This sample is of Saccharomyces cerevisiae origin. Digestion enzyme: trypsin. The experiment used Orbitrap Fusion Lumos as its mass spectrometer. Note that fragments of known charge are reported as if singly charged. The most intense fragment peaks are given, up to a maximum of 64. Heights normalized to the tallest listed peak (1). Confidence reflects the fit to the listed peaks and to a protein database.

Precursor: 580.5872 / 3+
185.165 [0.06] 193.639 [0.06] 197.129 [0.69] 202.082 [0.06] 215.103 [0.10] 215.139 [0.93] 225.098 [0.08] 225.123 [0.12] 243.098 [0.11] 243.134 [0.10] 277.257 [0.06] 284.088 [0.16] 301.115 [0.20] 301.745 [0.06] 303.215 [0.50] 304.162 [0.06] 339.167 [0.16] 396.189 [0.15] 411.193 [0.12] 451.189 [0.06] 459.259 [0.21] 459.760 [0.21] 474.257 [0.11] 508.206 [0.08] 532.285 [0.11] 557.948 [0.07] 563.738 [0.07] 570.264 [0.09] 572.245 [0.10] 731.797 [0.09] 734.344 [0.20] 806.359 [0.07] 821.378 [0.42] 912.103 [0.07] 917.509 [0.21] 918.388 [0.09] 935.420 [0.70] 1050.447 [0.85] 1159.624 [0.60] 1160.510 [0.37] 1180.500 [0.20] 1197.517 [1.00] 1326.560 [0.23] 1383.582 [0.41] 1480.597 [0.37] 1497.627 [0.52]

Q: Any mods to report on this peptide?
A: Negative.

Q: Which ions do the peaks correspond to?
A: 303.22 = y2+, 532.29 = y4+, 734.34 = y6+, 821.38 = y7+, 411.19 = y7++, 935.42 = y8+, 1050.45 = y9+, 1197.52 = y10+, 1326.56 = y11+, 1383.58 = y12+, 1497.63 = y13+, 243.13 = b2+, 918.39 = y8-NH3+, 1180.50 = y10-NH3+, 1480.60 = y13-NH3+, 225.12 = b2-H2O+, 339.17 = b3-H2O+, 396.19 = b4-H2O+, 215.14 = a2+, 202.08 = int(NS), 301.12 = int(NGE)

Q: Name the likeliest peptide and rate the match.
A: EINGEFDNSSDNDKR 99%

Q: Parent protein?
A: U3 small nucleolar RNA-associated protein 14 (UTP14, Q04500), residues 26 to 40.